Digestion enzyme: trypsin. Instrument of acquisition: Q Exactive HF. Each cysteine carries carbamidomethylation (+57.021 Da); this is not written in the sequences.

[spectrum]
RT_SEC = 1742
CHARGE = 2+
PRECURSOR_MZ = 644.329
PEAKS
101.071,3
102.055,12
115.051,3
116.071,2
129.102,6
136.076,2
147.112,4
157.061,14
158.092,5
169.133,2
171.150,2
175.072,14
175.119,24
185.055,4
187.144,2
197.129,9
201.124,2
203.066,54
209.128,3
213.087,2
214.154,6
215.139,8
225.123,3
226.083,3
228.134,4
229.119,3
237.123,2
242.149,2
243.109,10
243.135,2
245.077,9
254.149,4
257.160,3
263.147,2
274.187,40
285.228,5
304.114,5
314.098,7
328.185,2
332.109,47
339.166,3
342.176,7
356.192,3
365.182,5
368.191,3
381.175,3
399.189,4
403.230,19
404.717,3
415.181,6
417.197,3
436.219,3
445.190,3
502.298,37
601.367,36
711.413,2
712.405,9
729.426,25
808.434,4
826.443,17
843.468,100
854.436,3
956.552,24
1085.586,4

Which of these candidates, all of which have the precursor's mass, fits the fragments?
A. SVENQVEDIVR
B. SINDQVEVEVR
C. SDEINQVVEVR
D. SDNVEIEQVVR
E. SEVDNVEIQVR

Answer: C
In terms of matched b and y ions, the counts are 3 for A, 5 for B, 12 for C, 4 for D and 2 for E.

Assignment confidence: near certain
Fragment annotation:
mz,ion
101.071,immonium Q
102.055,immonium E
158.092,y1-NH3
175.072,a2
175.119,y1
185.055,b2-H2O
201.124,int VE-CO
203.066,b2
215.139,int EI-CO
225.123,int EI-H2O
228.134,int IN
229.119,int VE
243.109,int NQ
243.135,int EI
245.077,int DE
257.160,y2-NH3
274.187,y2
304.114,a3
314.098,b3-H2O
328.185,int VVE
332.109,b3
342.176,int NQV
356.192,int INQ
403.230,y3
417.197,a4
445.190,b4
502.298,y4
601.367,y5
711.413,y6-H2O
712.405,y6-NH3
729.426,y6
826.443,y7-NH3
843.468,y7
956.552,y8
1085.586,y9